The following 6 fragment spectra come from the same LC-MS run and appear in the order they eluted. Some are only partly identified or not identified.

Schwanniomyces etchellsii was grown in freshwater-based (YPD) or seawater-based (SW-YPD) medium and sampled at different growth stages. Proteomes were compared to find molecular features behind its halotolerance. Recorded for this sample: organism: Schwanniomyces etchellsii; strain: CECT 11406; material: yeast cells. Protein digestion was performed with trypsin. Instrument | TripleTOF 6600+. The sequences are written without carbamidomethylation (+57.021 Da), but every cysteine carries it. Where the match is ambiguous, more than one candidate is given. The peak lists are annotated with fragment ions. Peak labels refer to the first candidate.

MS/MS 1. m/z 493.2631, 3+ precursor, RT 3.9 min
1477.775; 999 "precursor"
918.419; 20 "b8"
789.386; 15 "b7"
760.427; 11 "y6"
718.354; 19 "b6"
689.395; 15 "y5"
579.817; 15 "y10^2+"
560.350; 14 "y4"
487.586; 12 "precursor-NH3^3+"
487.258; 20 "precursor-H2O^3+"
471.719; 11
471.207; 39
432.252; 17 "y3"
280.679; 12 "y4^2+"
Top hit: YRPETAAEKKER (confidence 0.90)
Order not fixed by the main ion series: Y1-R2, P3-A6, K10-R12

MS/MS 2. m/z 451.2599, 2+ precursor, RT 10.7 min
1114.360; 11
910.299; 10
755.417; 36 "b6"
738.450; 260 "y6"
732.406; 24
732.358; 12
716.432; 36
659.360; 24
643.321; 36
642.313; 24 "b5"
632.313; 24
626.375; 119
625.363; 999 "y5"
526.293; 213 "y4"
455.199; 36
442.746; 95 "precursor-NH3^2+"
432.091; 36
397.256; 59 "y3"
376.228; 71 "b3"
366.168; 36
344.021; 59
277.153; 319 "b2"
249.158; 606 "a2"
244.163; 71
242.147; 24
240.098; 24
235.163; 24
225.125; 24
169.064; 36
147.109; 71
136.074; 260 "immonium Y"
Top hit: YLVEHIK (confidence 0.98)
Order not fixed by the main ion series: none

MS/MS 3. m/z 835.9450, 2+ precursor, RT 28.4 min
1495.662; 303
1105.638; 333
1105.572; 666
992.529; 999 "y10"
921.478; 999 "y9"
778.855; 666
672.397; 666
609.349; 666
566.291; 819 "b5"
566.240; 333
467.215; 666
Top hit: (+42.01)-SSHLVLAGPSALSSFR (confidence 0.60)

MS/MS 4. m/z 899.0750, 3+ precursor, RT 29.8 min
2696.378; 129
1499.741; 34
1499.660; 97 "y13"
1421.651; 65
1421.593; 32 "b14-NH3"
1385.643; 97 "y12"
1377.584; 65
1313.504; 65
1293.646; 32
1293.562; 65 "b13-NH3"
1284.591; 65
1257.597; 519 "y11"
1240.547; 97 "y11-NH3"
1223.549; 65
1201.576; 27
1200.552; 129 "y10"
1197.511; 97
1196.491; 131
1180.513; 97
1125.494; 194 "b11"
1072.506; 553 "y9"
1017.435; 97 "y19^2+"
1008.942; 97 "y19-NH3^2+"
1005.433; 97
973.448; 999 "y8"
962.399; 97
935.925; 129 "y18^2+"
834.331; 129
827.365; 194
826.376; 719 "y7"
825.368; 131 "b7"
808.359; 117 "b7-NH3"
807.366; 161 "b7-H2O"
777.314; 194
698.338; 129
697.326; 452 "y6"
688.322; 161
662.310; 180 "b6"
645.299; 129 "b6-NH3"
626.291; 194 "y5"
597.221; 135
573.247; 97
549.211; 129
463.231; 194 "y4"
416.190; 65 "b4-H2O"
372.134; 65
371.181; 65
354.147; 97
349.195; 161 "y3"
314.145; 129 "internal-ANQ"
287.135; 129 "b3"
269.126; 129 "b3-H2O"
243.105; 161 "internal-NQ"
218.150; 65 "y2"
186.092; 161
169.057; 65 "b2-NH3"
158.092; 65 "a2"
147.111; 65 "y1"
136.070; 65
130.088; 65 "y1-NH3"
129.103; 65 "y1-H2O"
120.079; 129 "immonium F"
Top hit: NATFDLYGDGAANQGQVFEAYNMAK (confidence 0.99)
Order not fixed by the main ion series: N1-T3, F4-L6, G8-A11

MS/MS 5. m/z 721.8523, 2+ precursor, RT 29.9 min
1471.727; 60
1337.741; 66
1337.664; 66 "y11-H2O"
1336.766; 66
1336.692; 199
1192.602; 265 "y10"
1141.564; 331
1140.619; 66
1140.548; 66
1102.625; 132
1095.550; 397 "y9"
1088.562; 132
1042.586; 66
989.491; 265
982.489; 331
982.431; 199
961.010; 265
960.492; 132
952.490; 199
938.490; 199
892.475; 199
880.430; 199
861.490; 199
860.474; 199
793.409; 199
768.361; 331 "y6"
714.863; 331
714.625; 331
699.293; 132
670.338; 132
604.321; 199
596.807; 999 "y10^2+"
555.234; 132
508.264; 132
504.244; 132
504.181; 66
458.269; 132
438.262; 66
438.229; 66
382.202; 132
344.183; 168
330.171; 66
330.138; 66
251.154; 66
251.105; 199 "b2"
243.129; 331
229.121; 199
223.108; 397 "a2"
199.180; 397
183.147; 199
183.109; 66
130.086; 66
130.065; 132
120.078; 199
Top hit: SYPLDVMGEIYR (confidence 0.90)
Order not fixed by the main ion series: S1-Y2, L4-V6, M7-R12

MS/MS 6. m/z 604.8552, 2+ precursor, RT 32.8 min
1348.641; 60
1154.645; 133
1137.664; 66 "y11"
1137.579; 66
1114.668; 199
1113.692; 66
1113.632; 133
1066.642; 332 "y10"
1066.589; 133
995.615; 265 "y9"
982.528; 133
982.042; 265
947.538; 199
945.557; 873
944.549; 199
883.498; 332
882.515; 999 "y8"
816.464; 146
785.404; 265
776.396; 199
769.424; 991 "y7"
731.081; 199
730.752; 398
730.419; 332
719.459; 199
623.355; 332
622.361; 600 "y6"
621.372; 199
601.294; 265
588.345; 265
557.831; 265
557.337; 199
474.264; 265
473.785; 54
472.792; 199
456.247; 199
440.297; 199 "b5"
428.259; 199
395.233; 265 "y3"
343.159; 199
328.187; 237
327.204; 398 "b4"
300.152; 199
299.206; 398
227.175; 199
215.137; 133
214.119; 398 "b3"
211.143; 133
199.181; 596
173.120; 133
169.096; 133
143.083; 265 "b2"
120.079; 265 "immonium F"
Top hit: AAAILFGLGFTK (confidence 0.99)
Order not fixed by the main ion series: G7-G9, F10-K12